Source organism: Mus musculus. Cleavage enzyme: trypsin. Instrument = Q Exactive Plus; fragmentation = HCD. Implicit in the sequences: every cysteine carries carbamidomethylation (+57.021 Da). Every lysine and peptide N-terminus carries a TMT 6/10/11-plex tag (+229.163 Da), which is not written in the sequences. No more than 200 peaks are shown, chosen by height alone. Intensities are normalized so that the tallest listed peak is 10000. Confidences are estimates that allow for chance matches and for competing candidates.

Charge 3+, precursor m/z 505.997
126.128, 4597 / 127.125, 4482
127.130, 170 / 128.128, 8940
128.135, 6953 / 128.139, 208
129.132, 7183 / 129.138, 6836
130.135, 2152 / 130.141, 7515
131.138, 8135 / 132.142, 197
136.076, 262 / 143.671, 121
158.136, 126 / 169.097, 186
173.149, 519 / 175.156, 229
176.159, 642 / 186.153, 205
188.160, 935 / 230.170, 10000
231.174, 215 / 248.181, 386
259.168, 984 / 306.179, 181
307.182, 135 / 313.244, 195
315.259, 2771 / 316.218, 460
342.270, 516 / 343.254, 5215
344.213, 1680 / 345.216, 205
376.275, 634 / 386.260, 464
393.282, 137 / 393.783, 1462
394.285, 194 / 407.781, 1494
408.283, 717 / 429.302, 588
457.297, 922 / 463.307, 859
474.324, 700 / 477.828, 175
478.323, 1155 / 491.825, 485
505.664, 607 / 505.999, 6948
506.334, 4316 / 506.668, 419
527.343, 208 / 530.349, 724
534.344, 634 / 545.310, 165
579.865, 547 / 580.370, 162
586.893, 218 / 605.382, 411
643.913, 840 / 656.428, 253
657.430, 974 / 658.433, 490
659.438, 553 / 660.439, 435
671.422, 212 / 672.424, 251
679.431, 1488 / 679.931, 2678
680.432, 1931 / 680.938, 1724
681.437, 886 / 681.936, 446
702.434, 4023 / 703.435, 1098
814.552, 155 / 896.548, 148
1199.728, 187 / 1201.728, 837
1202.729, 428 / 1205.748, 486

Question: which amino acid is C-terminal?
Lysine, written K.

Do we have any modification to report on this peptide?
No modification to report.

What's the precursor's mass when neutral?
The m/z less the proton mass (1.00728), all multiplied by 3, is 1514.969 Da.

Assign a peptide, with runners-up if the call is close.
#1 NLKPAASK: 99%

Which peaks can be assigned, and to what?
126.13: reporter; 127.13: reporter; 127.13: reporter; 128.13: reporter; 128.14: reporter; 128.14: reporter; 129.13: reporter; 129.14: reporter; 130.14: reporter; 130.14: reporter; 131.14: reporter; 132.14: reporter isotope; 230.17: whole tag; 231.17: whole tag isotope; 316.22: a1; 344.21: b1; 345.22: b1 isotope; 376.28: y1; 407.78: b3++; 408.28: b3++ isotope; 429.30: a2; 457.30: b2; 463.31: y2; 491.83: b5++; 506.00: precursor+++; 506.33: precursor+++ isotope; 506.67: precursor+++ 2nd isotope; 527.34: b6++; 530.35: y6++; 534.34: y3; 586.89: y7++; 605.38: y4; 702.43: y5; 703.44: y5 isotope; 814.55: b3

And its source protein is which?
PDZ and LIM domain protein 4 (Pdlim4, P70271), residues 234 to 241.